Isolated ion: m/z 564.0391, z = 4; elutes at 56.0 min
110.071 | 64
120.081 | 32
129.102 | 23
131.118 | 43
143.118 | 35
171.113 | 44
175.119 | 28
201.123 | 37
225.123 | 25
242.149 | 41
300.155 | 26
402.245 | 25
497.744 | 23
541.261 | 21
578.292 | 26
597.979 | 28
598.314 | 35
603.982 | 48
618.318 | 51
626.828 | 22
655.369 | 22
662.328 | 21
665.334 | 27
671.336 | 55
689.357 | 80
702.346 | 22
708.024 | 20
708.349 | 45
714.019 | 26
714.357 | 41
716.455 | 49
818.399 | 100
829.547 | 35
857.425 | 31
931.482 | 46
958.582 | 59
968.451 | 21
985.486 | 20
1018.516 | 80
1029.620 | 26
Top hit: LQSDWRNVVHSLEASENIR - high, 99%
Modifications: none
Theoretical neutral mass: 2252.1298 Da
Explained intensity: 51%
From protein: Prolyl 4-hydroxylase subunit alpha-3 (P4HA3, Q7Z4N8)
Protein's organism: Homo sapiens
Neutral mass: 2252.127 Da
Explained peaks:
ion	m/z
immonium H	110.071
y1	175.119
internal-SL	201.123
b2-NH3	225.123
b2	242.149
y3	402.245
y10(2+)	578.292
y15(3+)	603.982
y5	618.318
y17(3+)	671.336
y6	689.357
y18(3+)	714.019
y18(3+) iso1	714.357
y7	818.399
y8	931.482
y9	1018.516

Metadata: The material is from Homo sapiens. Protease for the digest: trypsin. For these spectra the fragmentation method was HCD.